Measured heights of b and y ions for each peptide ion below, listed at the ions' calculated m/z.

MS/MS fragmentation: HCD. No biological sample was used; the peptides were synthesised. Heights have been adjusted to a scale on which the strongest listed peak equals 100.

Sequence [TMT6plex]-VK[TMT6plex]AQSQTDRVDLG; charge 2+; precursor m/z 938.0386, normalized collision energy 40
329.239 <27> = b1
550.845 <18> = b6^2
559.320 <100> = y5
601.369 <17> = b7^2
658.882 <36> = b8^2
674.347 <9> = y6
686.497 <24> = b2
736.933 <15> = b9^2
757.534 <14> = b3
773.923 <15> = y12^2
843.981 <59> = b11^2
885.592 <13> = b4
1316.757 <22> = b8

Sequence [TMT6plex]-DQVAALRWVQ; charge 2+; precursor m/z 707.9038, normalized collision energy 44
147.076 <45> = y1
246.145 <16> = y2
345.197 <93> = b1
432.224 <4> = y3
473.256 <86> = b2
492.295 <54> = b7^2
572.324 <69> = b3
585.335 <8> = b8^2
588.325 <8> = y4
634.869 <5> = b9^2
643.361 <90> = b4
701.409 <6> = y5
714.398 <100> = b5
772.446 <7> = y6
827.482 <32> = b6
843.484 <19> = y7
942.552 <17> = y8
1070.611 <31> = y9

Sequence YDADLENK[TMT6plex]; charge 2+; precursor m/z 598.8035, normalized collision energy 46
279.098 <100> = b2
350.135 <11> = b3
376.276 <69> = y1
465.162 <6> = b4
490.319 <71> = y2
619.361 <50> = y3
732.445 <14> = y4
847.472 <5> = y5

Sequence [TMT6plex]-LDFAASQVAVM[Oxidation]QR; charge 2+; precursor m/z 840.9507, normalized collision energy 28
175.119 <27> = y1
303.178 <11> = y2
343.254 <34> = b1
360.197 <2> = y6^2
450.213 <3> = y3
458.281 <100> = b2
549.281 <1> = y4
605.350 <27> = b3
620.318 <3> = y5
676.387 <36> = b4
747.424 <34> = b5
834.456 <15> = b6
847.445 <2> = y7
962.514 <41> = b7
1005.515 <7> = y9
1061.583 <35> = b8
1076.552 <6> = y10
1132.620 <42> = b9
1223.620 <13> = y11
1231.688 <18> = b10
1338.647 <8> = y12
1506.782 <4> = b12

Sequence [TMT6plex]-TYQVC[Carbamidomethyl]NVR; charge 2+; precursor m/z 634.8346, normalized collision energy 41
175.119 <67> = y1
274.187 <14> = y2
331.218 <31> = b1
388.230 <10> = y3
494.281 <37> = b2
548.261 <14> = y4
622.340 <100> = b3
647.329 <16> = y5
721.408 <54> = b4
775.388 <17> = y6
881.439 <23> = b5
938.451 <31> = y7
995.482 <26> = b6